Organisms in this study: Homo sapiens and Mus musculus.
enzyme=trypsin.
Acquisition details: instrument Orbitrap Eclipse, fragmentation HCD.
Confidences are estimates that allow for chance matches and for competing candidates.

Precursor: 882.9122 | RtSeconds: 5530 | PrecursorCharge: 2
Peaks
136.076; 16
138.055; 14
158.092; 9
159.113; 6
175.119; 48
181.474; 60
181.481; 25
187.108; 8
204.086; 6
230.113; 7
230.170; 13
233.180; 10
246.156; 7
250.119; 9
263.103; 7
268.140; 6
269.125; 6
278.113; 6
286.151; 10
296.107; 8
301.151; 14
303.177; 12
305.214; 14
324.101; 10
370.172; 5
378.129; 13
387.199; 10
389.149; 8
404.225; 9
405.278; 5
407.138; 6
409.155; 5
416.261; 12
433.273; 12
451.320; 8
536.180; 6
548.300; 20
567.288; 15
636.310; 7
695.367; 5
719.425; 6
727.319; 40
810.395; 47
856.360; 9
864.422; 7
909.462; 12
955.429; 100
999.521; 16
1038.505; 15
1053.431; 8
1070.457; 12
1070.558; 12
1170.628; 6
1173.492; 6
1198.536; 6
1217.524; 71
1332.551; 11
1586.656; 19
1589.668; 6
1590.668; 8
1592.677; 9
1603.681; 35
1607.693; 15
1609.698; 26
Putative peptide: (tmtpro)-QDFDVEC(cam)YTQR
Match confidence: very strong, 99%
PTMs: a TMTpro tag on the N-terminus and carbamidomethylation on C7; Calculated monoisotopic mass: 1763.8109 Da; Intensity explained: 58%; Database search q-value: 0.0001; From protein: CRK SH3-binding GNRP (Rapgef1, Q3UHC1); Taxon: Mus musculus; Residues whose order the peaks leave open: none
Assigned peaks:
136.076	imm Y
158.092	y(1)-NH3
175.119	y(1)
230.113	int. TQ
263.103	int. DF
286.151	y(2)-NH3
296.107	int. C(cam)Y-CO
303.177	y(2)
305.214	tag ion
324.101	int. C(cam)Y
378.129	int. DFD
387.199	y(3)-NH3
389.149	int. VEC(cam)
404.225	y(3)
405.278	a(1)
433.273	b(1)
548.300	b(2)
567.288	y(4)
695.367	b(3)
727.319	y(5)
810.395	b(4)
856.360	y(6)
909.462	b(5)
955.429	y(7)
1038.505	b(6)
1053.431	y(8)-NH3
1070.457	y(8)
1198.536	b(7)
1217.524	y(9)
1332.551	y(10)